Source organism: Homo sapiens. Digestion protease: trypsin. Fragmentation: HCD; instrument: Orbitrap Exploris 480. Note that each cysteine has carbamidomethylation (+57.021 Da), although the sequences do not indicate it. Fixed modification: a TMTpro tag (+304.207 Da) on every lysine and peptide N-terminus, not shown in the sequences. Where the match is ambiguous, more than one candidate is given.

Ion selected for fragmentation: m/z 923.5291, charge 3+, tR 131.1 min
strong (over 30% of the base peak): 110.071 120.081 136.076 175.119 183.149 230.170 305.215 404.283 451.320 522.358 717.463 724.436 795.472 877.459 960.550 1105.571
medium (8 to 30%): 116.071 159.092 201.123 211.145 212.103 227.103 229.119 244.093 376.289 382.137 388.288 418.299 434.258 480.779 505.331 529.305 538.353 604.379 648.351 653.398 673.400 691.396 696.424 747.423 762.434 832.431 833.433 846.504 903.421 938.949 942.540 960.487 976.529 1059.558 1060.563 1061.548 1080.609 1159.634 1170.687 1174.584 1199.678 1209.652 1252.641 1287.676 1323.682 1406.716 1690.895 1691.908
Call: WLIEGGPLVVLLDVGASAWALER [99%]
Modifications: only the fixed ones
Monoisotopic mass: 2767.5597 Da
Intensity explained: 27%
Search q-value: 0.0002
Protein: Glycogen [starch] synthase, muscle (GYS1, P13807)
Position in protein: 106-128
Observed mass: 2767.565 Da
Stretches of unproven order: W1-L2, P7-L8, V9-L11, G15-A16, S17-E22
Peak identities: 159.092: imm W; 175.119: y1; 212.103: internal GGP; 244.093: internal EGG; 305.215: tag ion; 604.379: b2; 717.463: b3; 832.431: y7; 846.504: b4; 942.540: b6-H2O; 960.487: y9; 960.550: b6; 1059.558: y10; 1060.563: y10 isotope; 1170.687: b8; 1174.584: y11; 1287.676: y12
Probable co-eluting peptide: VTGEADVEFATHEDAVAAMAK [z=3] - 451.320: y1; 505.331: b2; 522.358: y2; 653.398: y3; 691.396: b4; 724.436: y4; 762.434: b5; 795.472: y5; 877.459: b6; 976.529: b7; 1080.609: y8; 1105.571: b8; 1209.652: y9; 1252.641: b9; 1323.682: b10